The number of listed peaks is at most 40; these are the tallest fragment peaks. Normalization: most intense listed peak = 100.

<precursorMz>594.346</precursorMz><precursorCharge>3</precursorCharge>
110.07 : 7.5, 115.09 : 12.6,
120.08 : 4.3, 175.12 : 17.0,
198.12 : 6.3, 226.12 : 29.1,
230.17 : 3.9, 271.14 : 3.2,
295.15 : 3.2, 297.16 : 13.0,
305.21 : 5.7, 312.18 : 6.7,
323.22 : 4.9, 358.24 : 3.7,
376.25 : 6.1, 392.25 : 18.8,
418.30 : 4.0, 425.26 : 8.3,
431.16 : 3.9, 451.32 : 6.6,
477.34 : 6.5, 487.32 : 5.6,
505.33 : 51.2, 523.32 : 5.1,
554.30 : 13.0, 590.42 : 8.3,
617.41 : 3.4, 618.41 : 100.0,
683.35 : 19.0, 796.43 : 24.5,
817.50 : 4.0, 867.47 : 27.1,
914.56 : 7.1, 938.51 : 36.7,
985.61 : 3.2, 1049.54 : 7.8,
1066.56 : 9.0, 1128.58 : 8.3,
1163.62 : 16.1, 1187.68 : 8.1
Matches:
1) (+304.21)-SILPQAALEEIHR, near certain, 99%
Elemental formula: C73[13C]7H134N20[15N]2O23
Matched intensity: 85%
Backbone bonds with an ion: 12 of 12
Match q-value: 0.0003
Protein's organism: Mus musculus
Ion assignments:
110.07 : 7.5 [H immonium], 115.09 : 12.6 [none],
120.08 : 4.3 [none], 175.12 : 17.0 [y(1)],
198.12 : 6.3 [internal PQ-28], 226.12 : 29.1 [internal PQ],
230.17 : 3.9 [none], 271.14 : 3.2 [none],
295.15 : 3.2 [y(2)-17], 297.16 : 13.0 [internal PQA],
305.21 : 5.7 [whole tag], 312.18 : 6.7 [y(2)],
323.22 : 4.9 [none], 358.24 : 3.7 [none],
376.25 : 6.1 [none], 392.25 : 18.8 [b(1)],
418.30 : 4.0 [none], 425.26 : 8.3 [y(3)],
431.16 : 3.9 [none], 451.32 : 6.6 [none],
477.34 : 6.5 [a(2)], 487.32 : 5.6 [b(2)-18],
505.33 : 51.2 [b(2)], 523.32 : 5.1 [none],
554.30 : 13.0 [y(4)], 590.42 : 8.3 [a(3)],
617.41 : 3.4 [none], 618.41 : 100.0 [b(3)],
683.35 : 19.0 [y(5)], 796.43 : 24.5 [y(6)],
817.50 : 4.0 [none], 867.47 : 27.1 [y(7)],
914.56 : 7.1 [b(6)], 938.51 : 36.7 [y(8)],
985.61 : 3.2 [b(7)], 1049.54 : 7.8 [y(9)-17],
1066.56 : 9.0 [y(9)], 1128.58 : 8.3 [none],
1163.62 : 16.1 [y(10)], 1187.68 : 8.1 [none]

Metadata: The sample is from Mus musculus. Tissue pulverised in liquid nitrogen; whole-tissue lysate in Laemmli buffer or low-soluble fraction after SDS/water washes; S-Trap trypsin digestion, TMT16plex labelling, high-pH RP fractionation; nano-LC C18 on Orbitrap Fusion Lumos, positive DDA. The sample: strain: C57BL/6J; genotype: wild type; mixed in run: ages 6, 15, 24 and 30 months. Enzymatic digestion was performed using trypsin. The spectra were recorded on Orbitrap Fusion Lumos.